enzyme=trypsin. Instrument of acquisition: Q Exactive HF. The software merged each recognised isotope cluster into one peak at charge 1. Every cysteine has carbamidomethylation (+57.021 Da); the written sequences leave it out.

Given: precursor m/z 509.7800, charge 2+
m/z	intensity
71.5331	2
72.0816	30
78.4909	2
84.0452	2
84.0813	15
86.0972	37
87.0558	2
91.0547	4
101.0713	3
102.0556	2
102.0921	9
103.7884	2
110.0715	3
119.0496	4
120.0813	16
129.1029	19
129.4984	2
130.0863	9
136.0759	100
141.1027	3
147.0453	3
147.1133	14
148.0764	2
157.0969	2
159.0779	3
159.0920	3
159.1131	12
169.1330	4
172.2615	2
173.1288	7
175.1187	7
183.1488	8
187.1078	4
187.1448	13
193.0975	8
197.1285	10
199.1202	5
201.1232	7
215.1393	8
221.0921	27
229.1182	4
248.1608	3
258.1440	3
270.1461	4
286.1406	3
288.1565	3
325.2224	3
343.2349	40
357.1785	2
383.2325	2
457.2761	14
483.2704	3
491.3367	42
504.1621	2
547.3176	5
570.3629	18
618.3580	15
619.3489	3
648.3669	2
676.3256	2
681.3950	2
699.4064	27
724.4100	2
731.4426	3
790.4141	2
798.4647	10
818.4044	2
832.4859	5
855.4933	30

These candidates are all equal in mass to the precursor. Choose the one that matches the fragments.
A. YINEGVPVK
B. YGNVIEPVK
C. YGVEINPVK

It is C, YGVEINPVK. Matched b and y fragment ions: 4 for A, 6 for B and 9 for C.

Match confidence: 0.99
Assigned peaks:
147.1133  y1
343.2349  y3
457.2761  y4
570.3629  y5
699.4064  y6
798.4647  y7
855.4933  y8
221.0921  b2
676.3256  b6
129.1029  y1-H2O
130.0863  y1-NH3
325.2224  y3-H2O
681.3950  y6-H2O
193.0975  a2
157.0969  int. GV
169.1330  int. PV-CO
197.1285  int. PV
201.1232  int. VE-CO
229.1182  int. VE
286.1406  int. GVE
357.1785  int. EIN
72.0816  immonium V
84.0452  immonium E-H2O
84.0813  immonium K-NH3
86.0972  immonium L/I
87.0558  immonium N
102.0556  immonium E
136.0759  immonium Y